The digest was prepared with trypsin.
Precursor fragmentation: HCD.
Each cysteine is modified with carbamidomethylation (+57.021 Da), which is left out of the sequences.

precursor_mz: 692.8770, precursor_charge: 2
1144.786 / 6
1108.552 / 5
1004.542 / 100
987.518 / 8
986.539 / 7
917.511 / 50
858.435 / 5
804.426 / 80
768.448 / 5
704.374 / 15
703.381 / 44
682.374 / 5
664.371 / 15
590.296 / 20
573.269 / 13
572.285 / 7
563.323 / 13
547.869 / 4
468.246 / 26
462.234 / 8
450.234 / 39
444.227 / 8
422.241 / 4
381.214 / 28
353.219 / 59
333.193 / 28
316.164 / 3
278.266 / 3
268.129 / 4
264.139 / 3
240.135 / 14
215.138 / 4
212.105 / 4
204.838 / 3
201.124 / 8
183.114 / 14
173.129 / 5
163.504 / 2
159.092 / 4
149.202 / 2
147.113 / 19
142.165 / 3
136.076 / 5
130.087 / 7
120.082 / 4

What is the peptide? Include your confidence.
(pyro)-QGVISLTLQEWK 0.99

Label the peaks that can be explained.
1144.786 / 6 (?)
1108.552 / 5 (?)
1004.542 / 100 (y8)
987.518 / 8 (y8-NH3)
986.539 / 7 (y8-H2O)
917.511 / 50 (y7)
858.435 / 5 (?)
804.426 / 80 (y6)
768.448 / 5 (?)
704.374 / 15 (?)
703.381 / 44 (y5)
682.374 / 5 (b7)
664.371 / 15 (b7-H2O)
590.296 / 20 (y4)
573.269 / 13 (y4-NH3)
572.285 / 7 (y4-H2O)
563.323 / 13 (b6-H2O)
547.869 / 4 (?)
468.246 / 26 (b5)
462.234 / 8 (y3)
450.234 / 39 (b5-H2O)
444.227 / 8 (y3-H2O)
422.241 / 4 (?)
381.214 / 28 (b4)
353.219 / 59 (a4)
333.193 / 28 (y2)
316.164 / 3 (y2-NH3)
278.266 / 3 (?)
268.129 / 4 (b3)
264.139 / 3 (?)
240.135 / 14 (a3)
215.138 / 4 (internal-LT)
212.105 / 4 (?)
204.838 / 3 (?)
201.124 / 8 (internal-IS)
183.114 / 14 (internal-IS-H2O)
173.129 / 5 (internal-IS-CO)
163.504 / 2 (?)
159.092 / 4 (imm(W))
149.202 / 2 (?)
147.113 / 19 (y1)
142.165 / 3 (?)
136.076 / 5 (?)
130.087 / 7 (y1-NH3)
120.082 / 4 (?)